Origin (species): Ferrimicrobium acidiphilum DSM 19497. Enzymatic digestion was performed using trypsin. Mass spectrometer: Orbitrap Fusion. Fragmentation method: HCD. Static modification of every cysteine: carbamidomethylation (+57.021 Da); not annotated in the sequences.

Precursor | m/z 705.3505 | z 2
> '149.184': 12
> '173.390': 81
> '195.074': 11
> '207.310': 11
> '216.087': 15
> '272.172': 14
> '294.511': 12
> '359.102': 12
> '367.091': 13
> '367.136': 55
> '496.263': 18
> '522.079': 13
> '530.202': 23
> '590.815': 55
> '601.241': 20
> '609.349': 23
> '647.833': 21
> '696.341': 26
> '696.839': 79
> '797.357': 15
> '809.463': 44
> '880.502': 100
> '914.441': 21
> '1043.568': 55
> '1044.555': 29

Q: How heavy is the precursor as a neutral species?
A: It comes to 1408.686 Da, via (m/z − 1.00728) × 2.

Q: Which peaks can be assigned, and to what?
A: 880.50: y8 | 696.84: prec-NH3++ | 367.14: b3 | 590.82: y10++ | 1043.57: y9 | 809.46: y7 | 696.34: prec-H2O++ | 609.35: y5 | 530.20: b4 | 914.44: b8 | 647.83: y11++ | 601.24: b5 | 496.26: y4 | 272.17: y2

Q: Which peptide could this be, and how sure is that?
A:
1. DNHYASLISHPR (confidence 0.99)

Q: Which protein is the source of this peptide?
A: fructose-bisphosphate aldolase (fda1, A0A0D8FXD3), residues 220 to 231.

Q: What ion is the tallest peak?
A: You are looking at y8 at m/z 880.502, which corresponds to the last 8 residues (ASLISHPR), charge 1+.